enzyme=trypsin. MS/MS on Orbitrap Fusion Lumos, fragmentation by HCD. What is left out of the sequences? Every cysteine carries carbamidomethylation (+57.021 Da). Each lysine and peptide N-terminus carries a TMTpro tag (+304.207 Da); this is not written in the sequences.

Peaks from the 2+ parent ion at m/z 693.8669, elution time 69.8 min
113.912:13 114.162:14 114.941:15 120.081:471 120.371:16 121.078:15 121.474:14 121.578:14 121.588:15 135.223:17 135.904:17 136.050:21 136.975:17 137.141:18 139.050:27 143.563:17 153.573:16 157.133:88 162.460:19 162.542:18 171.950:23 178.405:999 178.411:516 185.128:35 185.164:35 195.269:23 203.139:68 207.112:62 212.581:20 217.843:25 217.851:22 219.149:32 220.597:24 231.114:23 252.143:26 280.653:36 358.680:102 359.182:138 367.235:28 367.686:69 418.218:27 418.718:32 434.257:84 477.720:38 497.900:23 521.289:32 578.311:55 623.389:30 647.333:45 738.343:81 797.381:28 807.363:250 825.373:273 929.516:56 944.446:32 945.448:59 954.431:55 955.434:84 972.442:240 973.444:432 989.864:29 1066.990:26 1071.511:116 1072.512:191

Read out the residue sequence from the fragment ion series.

A neutral mass of 1385.719 Da follows from the precursor at m/z 693.8669 with charge 2+.

b ladder, read from the N-terminal end, beginning with a proton (1.007):
b1 434.257: +433.250 = E with the terminal +304.21
b2 521.289: +87.032 = S
b3 578.311: +57.022 = G
b4 738.343: +160.032 = C(+57.02)
b5 825.373: +87.030 = S
b6 972.442: +147.069 = F
b7 1071.511: +99.069 = V
From: last b ion; to: whole peptide (MH+ - H2O); difference: 297.20 = a stretch that the mass alone does not identify

That gives ESGCSFV[297.20 Da]; these steps do not settle the rest.

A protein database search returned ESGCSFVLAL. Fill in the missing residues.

- LAL: calculated 297.205, observed 297.20
Peptide mass: 1385.719 Da (calculated).

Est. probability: 99%
Annotated peaks:
120.08,Imm-F
825.37,b5+
807.36,b5-H2O+
972.44,b6+
1071.51,b7+
434.26,b1+
738.34,b4+
203.14,y2+
954.43,b6-H2O+
578.31,b3+
185.13,y2-H2O+
521.29,b2+
944.45,a6+
797.38,a5+